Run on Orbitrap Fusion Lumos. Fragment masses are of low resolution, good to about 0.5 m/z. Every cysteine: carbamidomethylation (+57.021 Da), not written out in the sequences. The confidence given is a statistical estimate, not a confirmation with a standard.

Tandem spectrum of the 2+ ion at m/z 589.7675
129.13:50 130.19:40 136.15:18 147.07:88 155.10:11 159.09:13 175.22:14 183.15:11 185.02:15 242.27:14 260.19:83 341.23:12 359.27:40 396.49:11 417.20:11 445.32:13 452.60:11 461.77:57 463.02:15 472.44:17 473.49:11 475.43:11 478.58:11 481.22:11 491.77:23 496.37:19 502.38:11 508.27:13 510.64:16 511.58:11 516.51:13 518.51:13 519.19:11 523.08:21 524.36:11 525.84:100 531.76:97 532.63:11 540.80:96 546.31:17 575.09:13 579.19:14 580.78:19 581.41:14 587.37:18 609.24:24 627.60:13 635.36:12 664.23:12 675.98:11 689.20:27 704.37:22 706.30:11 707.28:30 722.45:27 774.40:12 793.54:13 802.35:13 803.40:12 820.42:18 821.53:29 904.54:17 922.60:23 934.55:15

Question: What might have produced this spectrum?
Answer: {"GMAVIT[Phospho]S[Phospho]VLK": 0.99}

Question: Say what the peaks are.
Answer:
mz,ion
129.13,y1-18
147.07,y1
242.27,y2-18 or b3-18
260.19,y2 or b3
341.23,b4-18 or y3-18
359.27,y3 or b4
472.44,b5
508.27,y4-18
540.80,p-98(2+)
580.78,p-18(2+)
609.24,y5-98
635.36,b6-18
707.28,y5
722.45,y6-98 or b7-98
802.35,b7-18 or y6-18
820.42,y6 or b7
821.53,y7-98 or b8-98
934.55,b9-98

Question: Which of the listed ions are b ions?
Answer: b5.